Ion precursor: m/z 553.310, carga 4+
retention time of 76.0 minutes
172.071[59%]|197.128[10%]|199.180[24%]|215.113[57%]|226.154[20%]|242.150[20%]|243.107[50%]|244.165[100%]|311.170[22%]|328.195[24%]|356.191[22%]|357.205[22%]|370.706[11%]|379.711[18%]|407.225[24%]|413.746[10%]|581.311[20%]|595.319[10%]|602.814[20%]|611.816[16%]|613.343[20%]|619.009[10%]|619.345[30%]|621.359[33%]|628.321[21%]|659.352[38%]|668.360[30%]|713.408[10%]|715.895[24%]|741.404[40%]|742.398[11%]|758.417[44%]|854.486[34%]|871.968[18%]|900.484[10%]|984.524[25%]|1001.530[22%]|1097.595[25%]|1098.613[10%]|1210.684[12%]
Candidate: GGGALLGDRWILTAAHTLYPK
Certainty: about even, 50%
Lower-ranked matches: GGGALLGDRWILTAAHTIYPK - about even, 50%
Measured neutral mass: 2209.211 Da
Annotation for the first candidate:
172.071[59%] = b3|197.128[10%] = ?|199.180[24%] = ?|215.113[57%] = a4|226.154[20%] = y2-H2O|242.150[20%] = int. GAL|243.107[50%] = b4|244.165[100%] = y2|311.170[22%] = ?|328.195[24%] = a5|356.191[22%] = b5|357.205[22%] = ?|370.706[11%] = y6-H2O(2+)|379.711[18%] = y6(2+)|407.225[24%] = y3|413.746[10%] = ?|581.311[20%] = y15(3+)|595.319[10%] = ?|602.814[20%] = ?|611.816[16%] = ?|613.343[20%] = ?|619.009[10%] = y16(3+)|619.345[30%] = ?|621.359[33%] = y5|628.321[21%] = ?|659.352[38%] = ?|668.360[30%] = ?|713.408[10%] = ?|715.895[24%] = ?|741.404[40%] = ?|742.398[11%] = ?|758.417[44%] = y6|854.486[34%] = ?|871.968[18%] = ?|900.484[10%] = y8|984.524[25%] = ?|1001.530[22%] = y9|1097.595[25%] = y10-NH3|1098.613[10%] = ?|1210.684[12%] = y11-NH3

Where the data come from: The sample is from Homo sapiens. Urine proteins processed on an MStern blot membrane plate, digested, analysed by LC-MS/MS on a Q Exactive with a 75 min gradient in DDA mode, 4 ul injection. Digestion: trypsin. Fragmentation = HCD.